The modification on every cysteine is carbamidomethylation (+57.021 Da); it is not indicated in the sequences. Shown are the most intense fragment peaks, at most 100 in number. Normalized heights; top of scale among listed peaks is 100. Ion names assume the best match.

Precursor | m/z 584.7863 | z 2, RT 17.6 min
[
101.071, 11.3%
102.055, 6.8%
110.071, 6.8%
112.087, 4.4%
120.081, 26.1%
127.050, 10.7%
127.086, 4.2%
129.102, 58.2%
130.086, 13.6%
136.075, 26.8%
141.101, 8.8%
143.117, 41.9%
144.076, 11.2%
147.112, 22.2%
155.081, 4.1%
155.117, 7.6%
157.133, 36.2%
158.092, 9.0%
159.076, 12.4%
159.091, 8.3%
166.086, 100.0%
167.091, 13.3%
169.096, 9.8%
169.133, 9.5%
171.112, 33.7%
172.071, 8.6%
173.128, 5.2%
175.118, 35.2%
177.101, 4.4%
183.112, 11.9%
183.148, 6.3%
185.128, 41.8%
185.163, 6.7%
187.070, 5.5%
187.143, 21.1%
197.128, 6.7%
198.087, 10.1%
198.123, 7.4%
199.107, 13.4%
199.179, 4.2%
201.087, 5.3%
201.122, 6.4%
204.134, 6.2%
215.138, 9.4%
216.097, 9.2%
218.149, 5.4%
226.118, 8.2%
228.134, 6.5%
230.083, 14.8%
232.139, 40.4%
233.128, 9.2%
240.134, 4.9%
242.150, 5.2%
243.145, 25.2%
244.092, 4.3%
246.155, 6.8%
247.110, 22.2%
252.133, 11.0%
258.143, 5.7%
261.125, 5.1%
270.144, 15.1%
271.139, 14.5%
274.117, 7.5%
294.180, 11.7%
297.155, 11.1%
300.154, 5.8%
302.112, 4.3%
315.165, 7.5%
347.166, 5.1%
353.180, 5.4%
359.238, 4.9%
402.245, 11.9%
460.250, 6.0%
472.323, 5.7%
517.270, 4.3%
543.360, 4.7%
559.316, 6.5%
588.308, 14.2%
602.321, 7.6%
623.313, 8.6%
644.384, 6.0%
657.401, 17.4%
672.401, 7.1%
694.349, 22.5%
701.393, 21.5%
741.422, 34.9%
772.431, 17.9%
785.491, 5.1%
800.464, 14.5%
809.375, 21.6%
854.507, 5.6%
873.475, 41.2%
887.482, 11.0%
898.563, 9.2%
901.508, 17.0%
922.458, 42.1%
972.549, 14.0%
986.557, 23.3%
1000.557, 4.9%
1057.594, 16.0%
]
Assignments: y1 +R at 175.118 | y2 +G at 232.139 | y3 +D at 347.166 | y4 +L at 460.250 | y5 +Y at 623.313 | y6 +A at 694.349 | y7 +D at 809.375 | y8 +L at 922.458 | b2 +VM[Oxidation] at 247.110 | y1-NH3 at 158.092 | b2-CH4SO at 183.112 | immonium R-NH3 at 112.087 | immonium Y at 136.075
Candidates:
  VM[Oxidation]LDAYLDGR (0.99)
Modifications: oxidation on M2
Formula: C50H81N13O17S
Calculated mass: 1167.5594 Da
Error: -1.2 ppm
Bond coverage: 8 of 9
Precursor neutral mass: 1167.558 Da
Order taken from the database: V1-M2

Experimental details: Digest: trypsin. Which instrument and fragmentation? Q Exactive HF and HCD.